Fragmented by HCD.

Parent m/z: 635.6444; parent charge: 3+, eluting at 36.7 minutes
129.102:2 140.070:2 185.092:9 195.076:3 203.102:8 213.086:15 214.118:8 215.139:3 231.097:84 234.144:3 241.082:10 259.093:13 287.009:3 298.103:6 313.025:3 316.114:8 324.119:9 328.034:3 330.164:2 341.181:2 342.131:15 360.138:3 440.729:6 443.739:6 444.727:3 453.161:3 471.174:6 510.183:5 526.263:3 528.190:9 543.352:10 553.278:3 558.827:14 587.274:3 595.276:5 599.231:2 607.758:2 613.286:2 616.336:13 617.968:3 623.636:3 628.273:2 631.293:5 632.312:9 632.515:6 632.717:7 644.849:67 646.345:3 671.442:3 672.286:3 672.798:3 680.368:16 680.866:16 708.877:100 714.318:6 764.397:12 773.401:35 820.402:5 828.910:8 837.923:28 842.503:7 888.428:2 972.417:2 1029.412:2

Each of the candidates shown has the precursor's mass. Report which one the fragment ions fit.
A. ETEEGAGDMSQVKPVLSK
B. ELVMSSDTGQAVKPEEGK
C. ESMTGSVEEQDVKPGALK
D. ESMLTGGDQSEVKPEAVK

ETEEGAGDMSQVKPVLSK, labeled A. b and y ions that find a matching peak: 13 for A, 1 for B, 1 for C and 1 for D.

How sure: near certain
Peak identities: y1-H2O 129.10 | a2 203.10 | b2-H2O 213.09 | y4-NH3^2+ 215.14 | b2 231.10 | y2 234.14 | int EE-H2O 241.08 | int EE 259.09 | int EEG-H2O 298.10 | int EEG 316.11 | b3-H2O 342.13 | b3 360.14 | b4-H2O 471.17 | b5-H2O 528.19 | y5 543.35 | y10^2+ 558.83 | b6-H2O 599.23 | y11^2+ 616.34 | y12^2+ 644.85 | y6 671.44 | b13-H2O^2+ 672.80 | y13^2+ 680.37 | y13^2+ iso1 680.87 | y14^2+ 708.88 | y15-H2O^2+ 764.40 | y15^2+ 773.40 | y16-H2O^2+ 828.91 | y16^2+ 837.92 | y17^2+ 888.43